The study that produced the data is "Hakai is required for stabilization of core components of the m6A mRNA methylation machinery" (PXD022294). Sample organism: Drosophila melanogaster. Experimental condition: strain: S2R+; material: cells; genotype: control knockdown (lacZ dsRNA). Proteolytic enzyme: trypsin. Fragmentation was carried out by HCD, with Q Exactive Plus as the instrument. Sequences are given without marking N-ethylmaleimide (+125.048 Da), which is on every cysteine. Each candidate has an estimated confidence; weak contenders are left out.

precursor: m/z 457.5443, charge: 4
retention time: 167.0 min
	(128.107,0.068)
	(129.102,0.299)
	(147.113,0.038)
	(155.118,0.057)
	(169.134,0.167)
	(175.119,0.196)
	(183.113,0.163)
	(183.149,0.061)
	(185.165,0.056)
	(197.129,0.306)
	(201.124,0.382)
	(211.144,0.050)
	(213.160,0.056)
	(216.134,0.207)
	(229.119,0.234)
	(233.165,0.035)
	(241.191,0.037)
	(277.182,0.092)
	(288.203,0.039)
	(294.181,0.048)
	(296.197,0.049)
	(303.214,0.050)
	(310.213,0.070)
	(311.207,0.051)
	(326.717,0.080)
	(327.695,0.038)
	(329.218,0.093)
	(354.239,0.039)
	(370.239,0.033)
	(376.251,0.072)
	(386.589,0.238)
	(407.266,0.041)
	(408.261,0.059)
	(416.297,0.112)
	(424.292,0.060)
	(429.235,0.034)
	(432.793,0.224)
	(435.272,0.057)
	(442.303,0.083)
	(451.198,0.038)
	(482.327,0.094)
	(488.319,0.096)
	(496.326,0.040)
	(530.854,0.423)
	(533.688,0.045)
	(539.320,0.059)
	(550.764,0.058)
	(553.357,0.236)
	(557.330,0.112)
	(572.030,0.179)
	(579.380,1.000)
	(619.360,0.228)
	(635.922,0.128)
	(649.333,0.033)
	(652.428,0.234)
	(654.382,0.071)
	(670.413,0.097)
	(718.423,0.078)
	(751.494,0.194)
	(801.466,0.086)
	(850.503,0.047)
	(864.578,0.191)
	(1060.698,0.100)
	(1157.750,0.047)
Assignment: LDISKLPPVLVVHLKR
Confidence in the match: 0.99
Molecular formula: C86H151N23O20
Theoretical neutral mass: 1826.1506 Da
Intensity explained: 77%
Bond coverage: 14 of 15
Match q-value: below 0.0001
Assignments:
	(128.107,0.068) ?
	(129.102,0.299) ?
	(147.113,0.038) ?
	(155.118,0.057) ?
	(169.134,0.167) internal PV-CO
	(175.119,0.196) y1
	(183.113,0.163) ?
	(183.149,0.061) internal LP-CO
	(185.165,0.056) internal VL-CO
	(197.129,0.306) internal PV
	(201.124,0.382) a2
	(211.144,0.050) internal LP
	(213.160,0.056) internal VL
	(216.134,0.207) internal SK
	(229.119,0.234) b2
	(233.165,0.035) ?
	(241.191,0.037) ?
	(277.182,0.092) y4++
	(288.203,0.039) ?
	(294.181,0.048) internal PPV
	(296.197,0.049) ?
	(303.214,0.050) y2
	(310.213,0.070) internal PVL
	(311.207,0.051) internal ISK-H2O
	(326.717,0.080) y5++
	(327.695,0.038) ?
	(329.218,0.093) internal ISK
	(354.239,0.039) y9+++
	(370.239,0.033) ?
	(376.251,0.072) y6++
	(386.589,0.238) y10+++
	(407.266,0.041) internal LPPV
	(408.261,0.059) ?
	(416.297,0.112) y3
	(424.292,0.060) ?
	(429.235,0.034) b4
	(432.793,0.224) y7++
	(435.272,0.057) ?
	(442.303,0.083) internal ISKL
	(451.198,0.038) ?
	(482.327,0.094) y8++
	(488.319,0.096) ?
	(496.326,0.040) ?
	(530.854,0.423) y9++
	(533.688,0.045) y14+++
	(539.320,0.059) b5-H2O
	(550.764,0.058) ?
	(553.357,0.236) y4
	(557.330,0.112) b5
	(572.030,0.179) y15+++
	(579.380,1.000) y10++
	(619.360,0.228) ?
	(635.922,0.128) y11++
	(649.333,0.033) ?
	(652.428,0.234) y5
	(654.382,0.071) ?
	(670.413,0.097) b6
	(718.423,0.078) ?
	(751.494,0.194) y6
	(801.466,0.086) ?
	(850.503,0.047) ?
	(864.578,0.191) y7
	(1060.698,0.100) y9
	(1157.750,0.047) y10